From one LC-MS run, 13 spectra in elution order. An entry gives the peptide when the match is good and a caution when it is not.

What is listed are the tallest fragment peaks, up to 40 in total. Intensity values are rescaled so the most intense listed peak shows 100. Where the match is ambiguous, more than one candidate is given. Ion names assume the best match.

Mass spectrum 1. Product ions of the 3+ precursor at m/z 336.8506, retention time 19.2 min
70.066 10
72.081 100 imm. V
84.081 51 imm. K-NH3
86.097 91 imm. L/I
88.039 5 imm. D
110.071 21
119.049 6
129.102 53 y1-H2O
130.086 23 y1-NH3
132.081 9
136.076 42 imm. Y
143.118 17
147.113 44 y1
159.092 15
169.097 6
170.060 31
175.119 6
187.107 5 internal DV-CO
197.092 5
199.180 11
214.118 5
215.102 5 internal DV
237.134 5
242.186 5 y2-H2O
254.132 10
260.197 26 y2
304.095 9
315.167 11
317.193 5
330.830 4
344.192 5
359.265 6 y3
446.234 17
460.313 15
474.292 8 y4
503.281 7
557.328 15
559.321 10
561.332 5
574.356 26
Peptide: EYNKDVIK
Chance of being right: 0.55
Close rivals: YKDGADVIK (0.35)

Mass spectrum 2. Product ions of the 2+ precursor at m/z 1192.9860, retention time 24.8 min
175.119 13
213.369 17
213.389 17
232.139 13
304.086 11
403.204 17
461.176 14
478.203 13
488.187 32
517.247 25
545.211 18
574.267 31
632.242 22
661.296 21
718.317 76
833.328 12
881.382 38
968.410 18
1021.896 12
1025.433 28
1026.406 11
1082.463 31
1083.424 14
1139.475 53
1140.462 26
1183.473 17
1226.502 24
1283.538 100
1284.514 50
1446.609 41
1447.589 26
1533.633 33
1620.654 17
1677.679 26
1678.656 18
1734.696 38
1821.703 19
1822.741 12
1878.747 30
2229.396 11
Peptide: no reliable match

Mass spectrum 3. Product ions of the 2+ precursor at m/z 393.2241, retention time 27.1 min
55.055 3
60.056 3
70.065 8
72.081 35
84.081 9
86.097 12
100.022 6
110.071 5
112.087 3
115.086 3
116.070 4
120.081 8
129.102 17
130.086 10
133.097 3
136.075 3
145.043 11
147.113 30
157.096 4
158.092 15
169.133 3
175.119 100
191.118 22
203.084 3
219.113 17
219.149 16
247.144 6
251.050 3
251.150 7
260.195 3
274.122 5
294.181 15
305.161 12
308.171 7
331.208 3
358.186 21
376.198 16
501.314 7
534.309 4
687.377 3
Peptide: unknown

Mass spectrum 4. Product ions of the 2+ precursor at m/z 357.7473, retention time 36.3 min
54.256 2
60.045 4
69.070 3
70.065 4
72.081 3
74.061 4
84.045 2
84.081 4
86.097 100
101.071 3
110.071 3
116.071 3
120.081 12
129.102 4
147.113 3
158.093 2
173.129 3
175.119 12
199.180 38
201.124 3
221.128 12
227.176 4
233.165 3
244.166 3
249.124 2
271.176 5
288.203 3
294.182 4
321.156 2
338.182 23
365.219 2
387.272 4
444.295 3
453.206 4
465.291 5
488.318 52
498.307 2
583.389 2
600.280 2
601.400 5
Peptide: none found

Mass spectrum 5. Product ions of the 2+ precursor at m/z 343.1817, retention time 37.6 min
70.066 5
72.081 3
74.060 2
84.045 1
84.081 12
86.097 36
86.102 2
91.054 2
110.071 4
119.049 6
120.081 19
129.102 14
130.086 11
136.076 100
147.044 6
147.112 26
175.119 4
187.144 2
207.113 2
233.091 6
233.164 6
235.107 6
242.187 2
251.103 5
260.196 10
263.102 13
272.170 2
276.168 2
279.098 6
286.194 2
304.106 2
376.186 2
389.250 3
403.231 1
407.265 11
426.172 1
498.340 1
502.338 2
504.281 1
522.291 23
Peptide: not identified

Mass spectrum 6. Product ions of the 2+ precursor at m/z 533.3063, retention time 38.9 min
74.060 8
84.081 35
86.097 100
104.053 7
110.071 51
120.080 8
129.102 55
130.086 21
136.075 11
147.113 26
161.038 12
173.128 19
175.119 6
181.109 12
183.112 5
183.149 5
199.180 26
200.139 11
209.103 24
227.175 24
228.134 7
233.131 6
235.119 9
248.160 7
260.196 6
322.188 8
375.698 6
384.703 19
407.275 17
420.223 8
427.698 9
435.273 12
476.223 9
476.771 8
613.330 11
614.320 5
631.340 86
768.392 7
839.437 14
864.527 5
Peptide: unidentified

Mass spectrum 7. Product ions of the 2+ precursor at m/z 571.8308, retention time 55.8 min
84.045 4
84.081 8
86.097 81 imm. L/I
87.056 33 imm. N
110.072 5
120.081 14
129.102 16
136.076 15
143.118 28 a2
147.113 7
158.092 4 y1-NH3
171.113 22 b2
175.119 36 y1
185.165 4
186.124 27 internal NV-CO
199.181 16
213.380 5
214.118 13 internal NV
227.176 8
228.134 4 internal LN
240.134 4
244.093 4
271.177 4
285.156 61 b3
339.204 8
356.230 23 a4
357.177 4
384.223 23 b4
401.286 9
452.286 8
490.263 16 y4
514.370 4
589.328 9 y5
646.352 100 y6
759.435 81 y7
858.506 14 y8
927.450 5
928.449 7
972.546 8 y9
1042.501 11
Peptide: GLNVIGVSLDR
Chance of being right: 0.99

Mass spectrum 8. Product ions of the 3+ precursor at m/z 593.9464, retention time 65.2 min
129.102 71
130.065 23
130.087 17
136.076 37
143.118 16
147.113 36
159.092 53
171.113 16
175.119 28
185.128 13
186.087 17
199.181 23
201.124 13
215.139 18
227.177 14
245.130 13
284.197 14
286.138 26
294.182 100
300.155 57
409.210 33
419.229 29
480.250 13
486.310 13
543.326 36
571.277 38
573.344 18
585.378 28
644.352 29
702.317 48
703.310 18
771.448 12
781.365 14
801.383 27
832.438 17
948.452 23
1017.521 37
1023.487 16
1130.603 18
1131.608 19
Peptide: unidentified
Seems to contain ions of: KPFIVWGQGIILGQAEDELKK, charge 4, m/z 593.09; its peaks: 147.11 is y1, 486.31 is b4, 585.38 is b5, 832.44 is y7, 1017.52 is y9, 1130.60 is y10

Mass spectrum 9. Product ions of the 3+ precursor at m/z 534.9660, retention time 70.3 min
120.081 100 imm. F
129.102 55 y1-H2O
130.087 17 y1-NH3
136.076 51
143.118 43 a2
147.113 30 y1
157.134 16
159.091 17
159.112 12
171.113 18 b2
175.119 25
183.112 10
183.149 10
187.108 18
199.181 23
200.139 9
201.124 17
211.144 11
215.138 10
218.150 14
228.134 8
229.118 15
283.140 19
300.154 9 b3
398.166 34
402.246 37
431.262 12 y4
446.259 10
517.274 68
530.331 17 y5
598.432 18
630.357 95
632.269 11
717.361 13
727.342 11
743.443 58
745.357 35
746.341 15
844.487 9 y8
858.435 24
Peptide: GIEIQAFVSQVGNLK
Chance of being right: 0.90

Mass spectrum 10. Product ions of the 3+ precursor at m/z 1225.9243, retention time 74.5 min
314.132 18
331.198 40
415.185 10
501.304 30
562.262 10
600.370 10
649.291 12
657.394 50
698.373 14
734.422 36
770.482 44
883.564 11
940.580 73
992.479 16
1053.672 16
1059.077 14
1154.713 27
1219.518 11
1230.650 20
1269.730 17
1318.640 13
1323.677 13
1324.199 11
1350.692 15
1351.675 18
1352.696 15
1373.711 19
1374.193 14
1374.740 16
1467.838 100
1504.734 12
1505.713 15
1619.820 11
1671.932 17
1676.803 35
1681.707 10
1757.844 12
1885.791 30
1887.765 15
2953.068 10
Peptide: unassigned

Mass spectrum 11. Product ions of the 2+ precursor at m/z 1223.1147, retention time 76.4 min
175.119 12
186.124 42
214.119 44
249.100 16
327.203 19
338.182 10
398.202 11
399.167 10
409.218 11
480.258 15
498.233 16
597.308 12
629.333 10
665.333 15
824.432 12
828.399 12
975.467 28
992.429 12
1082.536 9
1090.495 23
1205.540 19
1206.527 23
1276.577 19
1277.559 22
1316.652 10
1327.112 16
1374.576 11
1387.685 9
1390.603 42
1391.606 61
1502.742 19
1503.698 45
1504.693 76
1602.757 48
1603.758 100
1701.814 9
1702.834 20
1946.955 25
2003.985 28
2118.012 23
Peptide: no reliable match

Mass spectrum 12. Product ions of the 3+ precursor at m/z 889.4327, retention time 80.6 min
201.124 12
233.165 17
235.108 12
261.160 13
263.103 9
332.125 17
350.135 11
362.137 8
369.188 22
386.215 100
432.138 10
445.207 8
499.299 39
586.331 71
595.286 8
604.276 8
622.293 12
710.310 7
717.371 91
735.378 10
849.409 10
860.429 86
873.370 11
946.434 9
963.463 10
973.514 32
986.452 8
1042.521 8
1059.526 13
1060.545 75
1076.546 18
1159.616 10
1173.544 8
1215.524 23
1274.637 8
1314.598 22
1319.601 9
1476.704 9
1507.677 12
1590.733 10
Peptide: no reliable match

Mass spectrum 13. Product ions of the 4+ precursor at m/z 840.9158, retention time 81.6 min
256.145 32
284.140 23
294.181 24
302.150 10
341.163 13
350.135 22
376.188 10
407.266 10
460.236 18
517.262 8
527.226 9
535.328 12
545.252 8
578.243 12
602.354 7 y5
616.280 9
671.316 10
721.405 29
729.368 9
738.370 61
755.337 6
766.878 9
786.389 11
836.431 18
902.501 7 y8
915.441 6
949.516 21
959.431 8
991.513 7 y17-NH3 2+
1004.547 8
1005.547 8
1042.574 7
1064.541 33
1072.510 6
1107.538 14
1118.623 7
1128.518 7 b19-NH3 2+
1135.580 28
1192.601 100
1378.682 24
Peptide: WGNFWSVGGAWNIHREDFLADSNVIDNLK
Chance of being right: 0.55
Likely interfering peptide: FGPWGADLDWGAIFK, charge 2, m/z 840.42; its peaks: 294.18 is y2, 302.15 is b3, 407.27 is y3, 545.25 is b5, 721.41 is y6, 836.43 is y7, 949.52 is y8, 959.43 is b9, 1064.54 is y9, 1135.58 is y10, 1192.60 is y11, 1378.68 is y12

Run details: Species: Maribacter sp. MAR_2009_72. Conditions of this sample: strain: MAR_2009_72 (DSM 29384); material: cells; medium: HaHa_100V with 0.3 g/L casamino acids; treatment: galactose; dose: 2 g/L; time: harvest at OD600 0.25. Proteins were digested with trypsin. Recorded with HCD fragmentation (instrument: Q Exactive HF).